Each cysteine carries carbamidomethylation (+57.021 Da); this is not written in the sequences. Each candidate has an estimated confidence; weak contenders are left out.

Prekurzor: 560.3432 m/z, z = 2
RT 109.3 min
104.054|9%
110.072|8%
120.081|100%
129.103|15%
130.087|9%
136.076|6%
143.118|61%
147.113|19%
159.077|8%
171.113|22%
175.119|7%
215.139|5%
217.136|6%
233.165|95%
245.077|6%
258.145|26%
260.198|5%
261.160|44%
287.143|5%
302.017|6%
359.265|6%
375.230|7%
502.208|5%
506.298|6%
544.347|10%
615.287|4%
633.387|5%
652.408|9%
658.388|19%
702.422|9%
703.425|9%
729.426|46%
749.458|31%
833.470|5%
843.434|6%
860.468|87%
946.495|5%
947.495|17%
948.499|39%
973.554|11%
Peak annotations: 147.113 y1 +K, 652.408 y6, 749.458 y7 +P, 375.230 y7++, 159.077 b2 +TG, 258.145 b3 +V, 129.103 y1-H2O, 130.087 y1-NH3
Sequence: TGVLPPPTLPK
Conf.: 98%
Theoretical neutral mass: 1118.6699 Da | Share of listed intensity explained: 15% | Cleavages seen: 5 of 10 | Source protein: Xin actin-binding repeat-containing protein 2 (XIRP2, A4UGR9) | Position in protein: 2241-2251 | Organism: Homo sapiens | Precursor neutral mass: 1118.672 Da

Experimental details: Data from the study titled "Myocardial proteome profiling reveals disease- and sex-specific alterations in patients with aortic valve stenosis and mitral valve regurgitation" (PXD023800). Species sampled: Homo sapiens. The sample: run type: pooled QC; method: Q Exactive HF-X, label-free data-dependent acquisition, unfractionated. The proteins had been digested by trypsin. Fragmentation = HCD.